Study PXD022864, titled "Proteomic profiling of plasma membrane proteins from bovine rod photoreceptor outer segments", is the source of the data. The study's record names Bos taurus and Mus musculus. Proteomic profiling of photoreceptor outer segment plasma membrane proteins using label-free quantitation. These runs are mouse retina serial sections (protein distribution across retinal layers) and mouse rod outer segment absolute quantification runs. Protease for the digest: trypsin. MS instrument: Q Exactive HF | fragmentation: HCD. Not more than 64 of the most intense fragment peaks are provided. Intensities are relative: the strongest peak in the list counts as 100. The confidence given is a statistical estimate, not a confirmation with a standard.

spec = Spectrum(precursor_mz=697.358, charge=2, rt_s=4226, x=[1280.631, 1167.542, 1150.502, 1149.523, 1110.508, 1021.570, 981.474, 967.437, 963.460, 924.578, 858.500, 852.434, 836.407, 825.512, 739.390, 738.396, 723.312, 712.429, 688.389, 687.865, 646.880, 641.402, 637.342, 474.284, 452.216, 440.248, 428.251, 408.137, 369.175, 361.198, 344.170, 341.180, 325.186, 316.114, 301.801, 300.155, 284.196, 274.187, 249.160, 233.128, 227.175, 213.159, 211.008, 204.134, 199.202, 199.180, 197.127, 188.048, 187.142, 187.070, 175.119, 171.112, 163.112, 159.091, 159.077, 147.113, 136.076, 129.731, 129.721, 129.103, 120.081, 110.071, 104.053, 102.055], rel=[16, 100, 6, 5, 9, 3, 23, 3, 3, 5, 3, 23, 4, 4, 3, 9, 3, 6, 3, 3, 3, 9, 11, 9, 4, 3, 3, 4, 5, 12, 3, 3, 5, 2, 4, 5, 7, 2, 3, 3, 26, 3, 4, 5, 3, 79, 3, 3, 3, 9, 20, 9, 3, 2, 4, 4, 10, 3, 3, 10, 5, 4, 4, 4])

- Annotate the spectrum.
  102.055 -> Imm-E | 136.076 -> Imm-Y | 159.077 -> internal-GE-CO | 159.091 -> Imm-W | 171.112 -> internal-LG | 175.119 -> y1 | 187.070 -> internal-GE | 199.180 -> a2 | 227.175 -> b2 | 284.196 -> b3 | 300.155 -> internal-LGE | 316.114 -> internal-GEE | 344.170 -> y2-NH3 | 361.198 -> y2 | 474.284 -> y3 | 637.342 -> y4 | 738.396 -> y5 | 852.434 -> y6 | 963.460 -> y7-H2O | 981.474 -> y7 | 1110.508 -> y8 | 1149.523 -> y9-H2O | 1150.502 -> y9-NH3 | 1167.542 -> y9 | 1280.631 -> y10

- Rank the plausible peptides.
  - ILGEENTYLWR (confidence 99%)

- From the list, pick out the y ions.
  y1, y2, y3, y4, y5, y6, y7, y8, y9 and y10.

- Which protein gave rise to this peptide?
  Solute carrier family 25 member 3 (Slc25a3, Q8VEM8, Mus musculus), residues 146 to 156.

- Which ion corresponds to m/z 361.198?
  The signal at m/z 361.198 is annotated y2: the last 2 residues (WR), charge 1+.